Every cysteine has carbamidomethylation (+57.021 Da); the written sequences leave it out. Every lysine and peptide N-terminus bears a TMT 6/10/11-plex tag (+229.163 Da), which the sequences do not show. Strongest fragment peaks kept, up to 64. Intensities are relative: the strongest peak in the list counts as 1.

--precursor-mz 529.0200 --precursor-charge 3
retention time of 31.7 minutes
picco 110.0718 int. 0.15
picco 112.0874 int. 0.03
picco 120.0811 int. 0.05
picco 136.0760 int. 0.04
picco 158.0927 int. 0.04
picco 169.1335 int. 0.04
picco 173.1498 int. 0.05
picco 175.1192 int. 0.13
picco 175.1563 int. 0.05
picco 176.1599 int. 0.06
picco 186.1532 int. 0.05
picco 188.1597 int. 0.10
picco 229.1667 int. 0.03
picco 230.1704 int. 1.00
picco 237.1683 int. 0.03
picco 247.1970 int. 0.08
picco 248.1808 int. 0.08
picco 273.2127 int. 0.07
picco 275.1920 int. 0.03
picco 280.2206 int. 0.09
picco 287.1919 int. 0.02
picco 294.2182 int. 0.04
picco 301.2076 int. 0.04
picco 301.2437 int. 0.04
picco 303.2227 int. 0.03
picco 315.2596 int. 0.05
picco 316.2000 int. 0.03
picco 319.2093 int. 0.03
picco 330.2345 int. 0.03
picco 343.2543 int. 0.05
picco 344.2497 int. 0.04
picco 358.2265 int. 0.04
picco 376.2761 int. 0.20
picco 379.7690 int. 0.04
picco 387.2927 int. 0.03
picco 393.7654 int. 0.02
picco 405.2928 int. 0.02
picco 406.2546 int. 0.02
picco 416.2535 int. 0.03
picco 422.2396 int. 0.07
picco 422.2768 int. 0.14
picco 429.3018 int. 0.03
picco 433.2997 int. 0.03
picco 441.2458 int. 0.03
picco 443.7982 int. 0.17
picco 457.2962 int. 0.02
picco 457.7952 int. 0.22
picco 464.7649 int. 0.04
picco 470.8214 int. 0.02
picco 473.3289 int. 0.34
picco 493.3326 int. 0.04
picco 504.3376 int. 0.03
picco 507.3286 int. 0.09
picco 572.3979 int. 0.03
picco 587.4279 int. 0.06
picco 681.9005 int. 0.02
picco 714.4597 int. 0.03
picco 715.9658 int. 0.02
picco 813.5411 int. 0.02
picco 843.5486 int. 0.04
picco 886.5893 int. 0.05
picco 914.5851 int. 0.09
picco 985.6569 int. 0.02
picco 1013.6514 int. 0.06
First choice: KAGAGAVVPK
Estimated confidence: confident, 99%
Theoretical neutral mass: 1584.0331 Da; Protein match: NADH dehydrogenase [ubiquinone] iron-sulfur protein 7, mitochondrial (Ndufs7, Q9DC70); Position in protein: 53-62; Neutral mass: 1584.038 Da; Peptide ends: one end was not made by the enzyme
Fragment ions:
mz,ion
376.28,y1
473.33,y2
237.17,y2²⁺
572.40,y3
587.43,b1
294.22,b1²⁺
393.77,b4²⁺
843.55,b5
422.28,b5²⁺
914.59,b6
457.80,b6²⁺
1013.65,b7
507.33,b7²⁺
886.59,a6
985.66,a7
230.17,whole tag

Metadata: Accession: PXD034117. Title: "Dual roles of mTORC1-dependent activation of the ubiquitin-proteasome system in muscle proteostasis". The sample material stems from Mus musculus. Conditions of this sample: material: skeletal muscle. enzyme=trypsin. Instrument = Q Exactive HF.